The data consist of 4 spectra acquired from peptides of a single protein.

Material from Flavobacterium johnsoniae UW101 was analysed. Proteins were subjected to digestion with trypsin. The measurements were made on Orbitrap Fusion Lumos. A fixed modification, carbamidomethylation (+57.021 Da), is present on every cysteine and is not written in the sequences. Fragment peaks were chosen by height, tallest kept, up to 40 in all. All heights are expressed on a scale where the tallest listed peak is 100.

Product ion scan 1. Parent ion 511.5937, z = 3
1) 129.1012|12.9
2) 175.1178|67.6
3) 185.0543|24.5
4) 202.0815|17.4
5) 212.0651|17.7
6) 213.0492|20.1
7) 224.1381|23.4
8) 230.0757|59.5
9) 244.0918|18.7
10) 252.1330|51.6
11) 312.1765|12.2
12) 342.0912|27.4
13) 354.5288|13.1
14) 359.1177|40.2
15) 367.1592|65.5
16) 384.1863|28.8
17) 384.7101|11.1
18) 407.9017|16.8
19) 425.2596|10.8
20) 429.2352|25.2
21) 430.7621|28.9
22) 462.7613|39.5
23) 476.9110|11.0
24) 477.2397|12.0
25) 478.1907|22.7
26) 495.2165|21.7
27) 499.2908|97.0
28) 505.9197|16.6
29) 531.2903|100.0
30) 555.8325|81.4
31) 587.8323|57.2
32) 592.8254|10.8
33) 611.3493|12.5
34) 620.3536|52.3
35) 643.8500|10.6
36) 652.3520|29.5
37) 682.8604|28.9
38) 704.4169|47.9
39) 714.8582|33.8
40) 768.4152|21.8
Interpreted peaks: 175.1178 -> y1, 312.1765 -> y2, 425.2596 -> y3, 768.4152 -> y6, 384.7101 -> y6²⁺, 462.7613 -> y7²⁺, 531.2903 -> y8²⁺, 587.8323 -> y9²⁺, 652.3520 -> y10²⁺, 230.0757 -> b2, 359.1177 -> b3, 704.4169 -> y6-CH4SO, 430.7621 -> y7-CH4SO²⁺, 499.2908 -> y8-CH4SO²⁺, 555.8325 -> y9-CH4SO²⁺, 620.3536 -> y10-CH4SO²⁺, 212.0651 -> b2-H2O, 213.0492 -> b2-NH3, 342.0912 -> b3-NH3, 202.0815 -> a2, 505.9197 -> precursor-NH3³⁺, 244.0918 -> internal NE
Sequence: DNELHRPVM[+15.9949]IHR, 0.98

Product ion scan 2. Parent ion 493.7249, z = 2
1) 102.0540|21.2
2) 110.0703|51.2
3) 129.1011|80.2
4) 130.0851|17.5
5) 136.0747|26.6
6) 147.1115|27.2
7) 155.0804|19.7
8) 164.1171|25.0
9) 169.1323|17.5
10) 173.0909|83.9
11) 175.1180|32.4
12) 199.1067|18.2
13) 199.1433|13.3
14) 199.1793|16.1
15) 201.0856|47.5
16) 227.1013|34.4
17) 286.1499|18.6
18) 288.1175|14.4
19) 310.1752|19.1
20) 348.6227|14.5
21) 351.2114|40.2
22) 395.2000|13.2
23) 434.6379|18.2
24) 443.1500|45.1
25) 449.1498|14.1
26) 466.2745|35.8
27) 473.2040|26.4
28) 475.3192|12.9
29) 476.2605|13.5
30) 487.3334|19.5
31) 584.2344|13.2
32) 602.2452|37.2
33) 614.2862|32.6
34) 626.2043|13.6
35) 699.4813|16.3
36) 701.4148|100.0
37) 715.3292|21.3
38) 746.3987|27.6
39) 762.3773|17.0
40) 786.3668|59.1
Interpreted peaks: 147.1115 -> y1, 310.1752 -> y2, 473.2040 -> y3, 602.2452 -> y4, 715.3292 -> y5, 786.3668 -> y6, 201.0856 -> b2, 129.1011 -> y1-H2O, 130.0851 -> y1-NH3, 584.2344 -> y4-H2O, 173.0909 -> a2, 102.0540 -> imm(E), 136.0747 -> imm(Y)
Sequence: AEALEM[+31.9898]YK, 0.90

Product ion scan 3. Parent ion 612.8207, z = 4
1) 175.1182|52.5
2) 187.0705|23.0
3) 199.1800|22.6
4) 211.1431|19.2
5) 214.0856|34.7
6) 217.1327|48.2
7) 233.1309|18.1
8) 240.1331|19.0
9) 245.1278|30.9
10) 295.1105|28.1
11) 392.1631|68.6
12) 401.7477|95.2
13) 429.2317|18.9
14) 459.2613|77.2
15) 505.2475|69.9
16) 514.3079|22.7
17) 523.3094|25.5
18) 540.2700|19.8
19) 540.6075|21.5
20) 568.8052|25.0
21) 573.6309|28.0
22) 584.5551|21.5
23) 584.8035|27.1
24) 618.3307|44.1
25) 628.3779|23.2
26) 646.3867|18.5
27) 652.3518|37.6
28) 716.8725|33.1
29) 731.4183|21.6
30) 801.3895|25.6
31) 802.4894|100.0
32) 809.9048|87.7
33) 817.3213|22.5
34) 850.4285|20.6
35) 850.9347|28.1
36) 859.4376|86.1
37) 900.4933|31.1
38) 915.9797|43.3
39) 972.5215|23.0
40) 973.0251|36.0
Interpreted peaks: 175.1182 -> y1, 802.4894 -> y7, 401.7477 -> y7²⁺, 459.2613 -> y8²⁺, 523.3094 -> y9²⁺, 652.3518 -> y11²⁺, 716.8725 -> y12²⁺, 809.9048 -> y14²⁺, 540.2700 -> y14³⁺, 859.4376 -> y15²⁺, 915.9797 -> y16²⁺, 972.5215 -> y17²⁺, 584.5551 -> y20⁴⁺, 211.1431 -> b2, 505.2475 -> b4, 618.3307 -> b5, 731.4183 -> b6, 514.3079 -> y4-NH3, 900.4933 -> y8-NH3, 801.3895 -> y14-NH3²⁺, 850.4285 -> y15-H2O²⁺, 187.0705 -> internal GE, 217.1327 -> internal PF-CO, 245.1278 -> internal PF, 295.1105 -> internal FM[+15.9949], 392.1631 -> internal PFM[+15.9949], 540.6075 -> y14³⁺ iso1, 584.8035 -> y20⁴⁺ iso1, 850.9347 -> y15-H2O²⁺ iso1, 973.0251 -> y17²⁺ iso1
Sequence: IPFM[+15.9949]LIVGEEEEKN[+0.9840]GTISIRR, 0.98

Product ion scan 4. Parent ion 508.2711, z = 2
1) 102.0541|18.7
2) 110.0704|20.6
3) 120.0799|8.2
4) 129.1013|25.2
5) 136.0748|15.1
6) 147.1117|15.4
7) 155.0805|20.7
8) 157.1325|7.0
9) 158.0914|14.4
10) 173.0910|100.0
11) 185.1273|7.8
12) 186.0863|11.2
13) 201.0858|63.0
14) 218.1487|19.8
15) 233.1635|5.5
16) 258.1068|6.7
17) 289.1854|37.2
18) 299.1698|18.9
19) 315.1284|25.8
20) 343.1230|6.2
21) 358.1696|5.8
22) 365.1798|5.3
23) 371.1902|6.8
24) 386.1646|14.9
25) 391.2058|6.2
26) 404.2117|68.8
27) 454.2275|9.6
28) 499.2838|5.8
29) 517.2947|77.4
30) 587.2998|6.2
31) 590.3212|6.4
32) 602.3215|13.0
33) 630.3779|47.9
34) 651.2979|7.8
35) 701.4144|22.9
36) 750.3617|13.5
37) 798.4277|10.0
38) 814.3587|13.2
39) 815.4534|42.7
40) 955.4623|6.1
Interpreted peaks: 147.1117 -> y1, 218.1487 -> y2, 289.1854 -> y3, 404.2117 -> y4, 517.2947 -> y5, 630.3779 -> y6, 701.4144 -> y7, 815.4534 -> y8, 201.0858 -> b2, 315.1284 -> b3, 386.1646 -> b4, 129.1013 -> y1-H2O, 798.4277 -> y8-NH3, 173.0910 -> a2, 358.1696 -> a4, 157.1325 -> internal AI-CO, 158.0914 -> internal NA-CO, 185.1273 -> internal AI, 186.0863 -> internal NA, 258.1068 -> internal N[+0.9840]AA, 299.1698 -> internal NAI, 371.1902 -> internal IN[+0.9840]AA, 102.0541 -> imm(E)
Sequence: AENAIIN[+0.9840]AAK, 0.99

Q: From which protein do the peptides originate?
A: Threonine--tRNA ligase (thrS, A5FP01).

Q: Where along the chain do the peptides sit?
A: AEALEMYK (143-150), AENAIINAAK (442-451), DNELHRPVMIHR (506-517), IPFMLIVGEEEEKNGTISIRR (595-615).

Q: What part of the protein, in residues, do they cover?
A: That is 51 of 648 residues, so 8%.